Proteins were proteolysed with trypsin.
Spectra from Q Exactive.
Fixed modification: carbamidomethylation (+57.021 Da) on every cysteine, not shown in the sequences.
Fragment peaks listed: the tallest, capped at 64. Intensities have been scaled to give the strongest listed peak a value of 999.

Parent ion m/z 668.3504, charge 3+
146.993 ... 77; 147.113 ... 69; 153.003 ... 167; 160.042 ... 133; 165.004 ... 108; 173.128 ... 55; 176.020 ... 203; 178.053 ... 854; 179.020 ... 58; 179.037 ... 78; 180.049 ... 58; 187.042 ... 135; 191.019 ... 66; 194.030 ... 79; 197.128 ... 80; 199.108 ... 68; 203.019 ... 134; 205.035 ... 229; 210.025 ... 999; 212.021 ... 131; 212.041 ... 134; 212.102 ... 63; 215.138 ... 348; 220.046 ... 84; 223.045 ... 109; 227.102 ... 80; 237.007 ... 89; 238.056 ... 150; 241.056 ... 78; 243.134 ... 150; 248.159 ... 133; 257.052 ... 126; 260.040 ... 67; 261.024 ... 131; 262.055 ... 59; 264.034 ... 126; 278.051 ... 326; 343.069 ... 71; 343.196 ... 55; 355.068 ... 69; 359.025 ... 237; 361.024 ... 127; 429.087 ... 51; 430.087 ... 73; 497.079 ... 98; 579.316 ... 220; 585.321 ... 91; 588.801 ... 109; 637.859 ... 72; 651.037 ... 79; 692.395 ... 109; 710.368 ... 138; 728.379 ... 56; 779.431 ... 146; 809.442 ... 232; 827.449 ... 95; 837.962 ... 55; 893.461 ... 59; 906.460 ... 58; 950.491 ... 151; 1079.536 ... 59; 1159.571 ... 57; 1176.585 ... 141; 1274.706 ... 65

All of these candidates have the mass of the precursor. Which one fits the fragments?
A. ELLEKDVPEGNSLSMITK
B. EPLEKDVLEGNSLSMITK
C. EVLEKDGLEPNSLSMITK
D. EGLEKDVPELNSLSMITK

Choice A, ELLEKDVPEGNSLSMITK. Tally of matched b and y ions: 13 for A, 9 for B, 6 for C and 6 for D.

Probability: 99%
Labelled peaks: 215.138 [a2]; 809.442 [b7-H2O]; 579.316 [y5]; 950.491 [y9]; 243.134 [b2]; 779.431 [y7]; 1176.585 [y11]; 710.368 [b6-H2O]; 248.159 [y2]; 692.395 [y6]; 588.801 [y11 2+]; 827.449 [b7]; 147.113 [y1]; 1079.536 [y10]; 893.461 [y8]; 1159.571 [y11-NH3]; 728.379 [b6]; 343.196 [int(KDV)]